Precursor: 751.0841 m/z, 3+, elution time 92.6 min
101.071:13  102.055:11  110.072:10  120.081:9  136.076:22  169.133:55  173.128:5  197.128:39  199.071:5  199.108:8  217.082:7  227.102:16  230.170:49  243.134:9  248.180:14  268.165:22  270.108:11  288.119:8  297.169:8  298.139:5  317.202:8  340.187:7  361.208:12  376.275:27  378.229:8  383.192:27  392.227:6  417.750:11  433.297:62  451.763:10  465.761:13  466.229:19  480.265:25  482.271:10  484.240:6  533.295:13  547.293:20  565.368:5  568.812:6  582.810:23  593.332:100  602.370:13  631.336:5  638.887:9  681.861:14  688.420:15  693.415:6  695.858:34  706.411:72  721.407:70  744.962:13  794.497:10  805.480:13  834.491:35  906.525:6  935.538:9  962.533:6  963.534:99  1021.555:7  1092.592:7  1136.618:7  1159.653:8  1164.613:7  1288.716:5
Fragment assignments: [(376.275, "y1 +K(+229.16)"), (433.297, "y2 +G"), (593.332, "y3 +C(+57.02)"), (297.169, "y3++"), (706.411, "y4 +I"), (805.480, "y5 +V"), (906.525, "y6 +T"), (1021.555, "y7 +D"), (1092.592, "y8 +A"), (1288.716, "y10 +PV"), (317.202, "b1 +(+229.16)-S"), (480.265, "b2 +Y"), (721.407, "b4 +IQ"), (834.491, "b5 +L"), (963.534, "b6 +E"), (1159.653, "b8 +PV"), (693.415, "a4"), (935.538, "a6"), (169.133, "internal-PV-CO"), (197.128, "internal-PV"), (199.071, "internal-DT-H2O"), (199.108, "internal-EP-CO"), (217.082, "internal-DT"), (227.102, "internal-EP"), (243.134, "internal-LE"), (268.165, "internal-PVA"), (270.108, "internal-ADT-H2O"), (288.119, "internal-ADT"), (340.187, "internal-LEP"), (383.192, "internal-PVAD"), (484.240, "internal-PVADT"), (101.071, "Imm-Q"), (102.055, "Imm-E"), (136.076, "Imm-Y"), (230.170, "whole tag")]
Putative peptide: (+229.16)-SYIQLEPVADTVIC(+57.02)GK(+229.16)
Assignment confidence: near certain
Chemical formula: C95[13C]8H169N21[15N]2O30S
Precursor error: -1.4 ppm
Share of listed intensity explained: 73%
Bond coverage: 13 of 15
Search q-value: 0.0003
Protein match: Pregnancy zone protein (LOC506828, F1MJK3)
Neutral mass: 2250.230 Da

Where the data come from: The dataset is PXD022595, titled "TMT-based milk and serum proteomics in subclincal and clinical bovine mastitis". The analysed material came from Bos taurus. Experimental condition: material: serum. Cleaved with trypsin. Measured on Q Exactive.